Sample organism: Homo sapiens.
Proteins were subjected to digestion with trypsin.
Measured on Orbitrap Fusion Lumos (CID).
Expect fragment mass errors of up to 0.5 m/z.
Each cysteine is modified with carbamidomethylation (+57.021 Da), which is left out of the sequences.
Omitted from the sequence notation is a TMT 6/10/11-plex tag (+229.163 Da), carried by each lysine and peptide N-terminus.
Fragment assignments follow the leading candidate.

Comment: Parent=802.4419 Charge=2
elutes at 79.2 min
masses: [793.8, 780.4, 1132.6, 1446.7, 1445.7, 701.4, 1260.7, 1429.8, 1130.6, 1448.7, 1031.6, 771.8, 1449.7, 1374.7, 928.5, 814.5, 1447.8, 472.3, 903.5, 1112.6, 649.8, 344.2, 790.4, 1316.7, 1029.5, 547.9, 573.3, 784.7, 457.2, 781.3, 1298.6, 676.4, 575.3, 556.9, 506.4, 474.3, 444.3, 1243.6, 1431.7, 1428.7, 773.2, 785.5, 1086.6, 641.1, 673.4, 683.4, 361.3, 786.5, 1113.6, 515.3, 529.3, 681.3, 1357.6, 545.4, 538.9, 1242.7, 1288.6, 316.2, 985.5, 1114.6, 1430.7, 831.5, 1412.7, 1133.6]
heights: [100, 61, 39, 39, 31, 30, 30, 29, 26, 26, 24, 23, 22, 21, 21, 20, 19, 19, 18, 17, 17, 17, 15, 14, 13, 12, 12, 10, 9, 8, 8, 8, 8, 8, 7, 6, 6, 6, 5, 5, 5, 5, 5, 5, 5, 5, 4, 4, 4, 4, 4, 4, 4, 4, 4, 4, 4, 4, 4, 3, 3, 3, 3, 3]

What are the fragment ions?
m/z 793.8: prec-H2O++
m/z 1132.6: y9
m/z 701.4: b4
m/z 1260.7: y10
m/z 1429.8: b10
m/z 1130.6: b8
m/z 1031.6: y8
m/z 928.5: b6
m/z 814.5: b5
m/z 472.3: b2
m/z 903.5: y7
m/z 1112.6: b8-H2O
m/z 344.2: b1
m/z 790.4: y6
m/z 1316.7: b9
m/z 1029.5: b7
m/z 573.3: b3
m/z 457.2: y3-NH3
m/z 1298.6: b9-H2O
m/z 676.4: y5
m/z 575.3: y4
m/z 474.3: y3
m/z 444.3: a2
m/z 1243.6: y10-NH3
m/z 673.4: a4
m/z 683.4: b4-H2O
m/z 545.4: a3
m/z 1242.7: y10-H2O
m/z 1288.6: a9
m/z 316.2: a1
m/z 1430.7: b10 isotope
m/z 1412.7: b10-NH3
m/z 1133.6: y9 isotope

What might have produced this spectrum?
NQTQLNTTWLR, 99%